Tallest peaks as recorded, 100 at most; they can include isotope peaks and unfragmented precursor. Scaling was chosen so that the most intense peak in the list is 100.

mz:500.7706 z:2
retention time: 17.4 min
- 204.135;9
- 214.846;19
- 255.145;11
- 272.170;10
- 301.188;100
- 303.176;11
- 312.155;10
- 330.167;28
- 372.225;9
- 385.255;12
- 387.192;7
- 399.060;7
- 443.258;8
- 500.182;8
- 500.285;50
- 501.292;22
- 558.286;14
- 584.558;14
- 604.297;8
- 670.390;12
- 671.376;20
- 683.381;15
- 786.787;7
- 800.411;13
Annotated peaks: 204.135 y_2; 301.188 y_3; 312.155 b_2-H2O; 330.167 b_2; 372.225 y_4; 558.286 b_4; 671.376 y_7; 800.411 y_8
Top hit: K(lac)ELDAAPGK
Confidence: likely
Alternatives: none in contention
Observed mass: 999.527 Da

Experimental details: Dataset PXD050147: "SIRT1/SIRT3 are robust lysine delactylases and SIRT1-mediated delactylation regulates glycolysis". Derived from Homo sapiens. Sample details: strain: HepG2; material: cells; health: hepatoblastoma; genotype: SIRT1 knockout; extract: lysine lactylation peptide enrichment (pan anti-Kla). Protease: trypsin. Instrument and fragmentation method: Q Exactive HF, HCD.